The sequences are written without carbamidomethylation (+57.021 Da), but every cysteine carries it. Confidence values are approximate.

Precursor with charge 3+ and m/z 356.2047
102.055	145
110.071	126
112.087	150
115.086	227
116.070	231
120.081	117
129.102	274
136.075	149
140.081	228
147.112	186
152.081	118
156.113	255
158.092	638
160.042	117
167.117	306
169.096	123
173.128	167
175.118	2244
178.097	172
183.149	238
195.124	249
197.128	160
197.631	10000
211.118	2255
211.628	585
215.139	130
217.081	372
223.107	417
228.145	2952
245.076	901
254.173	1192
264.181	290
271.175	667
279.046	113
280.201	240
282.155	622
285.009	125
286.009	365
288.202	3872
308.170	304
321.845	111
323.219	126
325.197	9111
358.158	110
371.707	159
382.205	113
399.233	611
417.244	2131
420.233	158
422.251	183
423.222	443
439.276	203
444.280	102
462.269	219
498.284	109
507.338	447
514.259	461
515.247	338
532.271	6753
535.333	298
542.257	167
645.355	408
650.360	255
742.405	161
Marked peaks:
- 102.055: Imm-E
- 112.087: Imm-R-NH3
- 158.092: y1-NH3
- 175.118: y1
- 211.118: b2-NH3
- 211.628: b4++
- 217.081: DE-CO internal
- 228.145: b2
- 245.076: DE internal
- 271.175: y2-NH3
- 288.202: y2
- 308.170: b3-NH3
- 325.197: b3
- 358.158: IDE internal
- 371.707: y6++
- 399.233: y3-H2O
- 417.244: y3
- 420.233: y7++
- 422.251: b4
- 423.222: PPID internal
- 498.284: y8++
- 507.338: a5
- 514.259: y4-H2O
- 515.247: y4-NH3
- 532.271: y4
- 535.333: b5
- 645.355: y5
- 650.360: b6
- 742.405: y6
Top hit: ARPPIDELR 99%
Mods: none
Elemental formula: C46H79N15O14
Share of listed intensity explained: 67%
Backbone bonds with an ion: 8 of 8
Observed mass: 1065.592 Da
Cleavage: one end was not made by the enzyme
Residues the ladder does not order: none

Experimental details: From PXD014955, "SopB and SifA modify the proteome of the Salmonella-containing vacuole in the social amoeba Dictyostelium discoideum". Organisms in this study: Dictyostelium discoideum and Salmonella enterica subsp. enterica serovar Typhimurium str. 14028S. Conditions of this sample: fraction: gel slice 4. Digested with trypsin. Measured on Q Exactive (HCD).